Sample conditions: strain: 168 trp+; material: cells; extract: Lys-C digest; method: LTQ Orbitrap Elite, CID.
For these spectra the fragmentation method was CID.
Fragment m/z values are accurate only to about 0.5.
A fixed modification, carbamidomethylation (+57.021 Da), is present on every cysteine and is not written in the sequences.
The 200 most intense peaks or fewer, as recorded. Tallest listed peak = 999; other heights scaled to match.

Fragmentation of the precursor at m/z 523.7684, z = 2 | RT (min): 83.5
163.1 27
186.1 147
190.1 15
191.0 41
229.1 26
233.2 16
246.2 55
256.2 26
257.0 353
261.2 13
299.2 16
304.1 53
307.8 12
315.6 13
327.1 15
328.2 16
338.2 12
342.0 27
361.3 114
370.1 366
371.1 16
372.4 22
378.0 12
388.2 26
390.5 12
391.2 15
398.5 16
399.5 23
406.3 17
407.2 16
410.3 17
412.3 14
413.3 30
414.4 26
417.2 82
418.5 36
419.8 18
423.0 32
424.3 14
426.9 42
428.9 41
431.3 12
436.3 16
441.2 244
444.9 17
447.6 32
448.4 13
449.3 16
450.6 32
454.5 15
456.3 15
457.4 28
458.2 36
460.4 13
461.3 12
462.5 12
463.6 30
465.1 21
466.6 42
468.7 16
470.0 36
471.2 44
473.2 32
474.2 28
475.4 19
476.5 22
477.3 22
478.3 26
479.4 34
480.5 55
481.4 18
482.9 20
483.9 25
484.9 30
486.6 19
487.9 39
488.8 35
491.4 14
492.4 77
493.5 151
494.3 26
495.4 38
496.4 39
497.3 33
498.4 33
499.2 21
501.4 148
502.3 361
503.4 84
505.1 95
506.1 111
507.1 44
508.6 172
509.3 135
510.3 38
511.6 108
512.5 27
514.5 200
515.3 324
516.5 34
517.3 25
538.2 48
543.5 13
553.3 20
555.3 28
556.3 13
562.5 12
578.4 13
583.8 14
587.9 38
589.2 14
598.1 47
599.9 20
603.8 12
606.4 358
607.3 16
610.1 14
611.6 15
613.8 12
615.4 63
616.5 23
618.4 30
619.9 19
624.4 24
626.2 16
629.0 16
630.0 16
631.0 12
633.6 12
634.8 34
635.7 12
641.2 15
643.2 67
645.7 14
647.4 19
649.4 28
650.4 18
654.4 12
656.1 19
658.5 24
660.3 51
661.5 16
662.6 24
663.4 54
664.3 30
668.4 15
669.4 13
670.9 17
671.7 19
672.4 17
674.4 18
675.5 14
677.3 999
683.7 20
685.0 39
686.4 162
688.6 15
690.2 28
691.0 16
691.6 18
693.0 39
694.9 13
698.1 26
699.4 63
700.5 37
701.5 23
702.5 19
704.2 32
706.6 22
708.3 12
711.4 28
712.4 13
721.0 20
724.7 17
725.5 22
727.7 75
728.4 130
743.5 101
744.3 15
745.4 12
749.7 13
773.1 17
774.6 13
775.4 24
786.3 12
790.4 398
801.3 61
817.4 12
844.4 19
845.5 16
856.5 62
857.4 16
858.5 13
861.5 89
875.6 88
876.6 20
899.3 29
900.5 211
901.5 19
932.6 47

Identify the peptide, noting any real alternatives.
(+43.01)-AAALANMDVK [very likely]

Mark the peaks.
y2 at 246.2, y3 at 361.3, y5 at 606.4, y6 at 677.3, y7 at 790.4, y8 at 861.5, b2 at 186.1, b3 at 257.0, b4 at 370.1, b5 at 441.2, b6 at 555.3, b7 at 686.4, b8 at 801.3, b9 at 900.5, y6-NH3 at 660.3, b4 M+1 at 371.1, b6 M+1 at 556.3, y5 M+1 at 607.3, y6-NH3 M+1 at 661.5, b9 M+1 at 901.5

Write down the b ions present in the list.
b2, b3, b4, b5, b6, b7, b8 and b9.

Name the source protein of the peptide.
Aspartate ammonia-lyase (ansB, P26899), residues 58 to 67.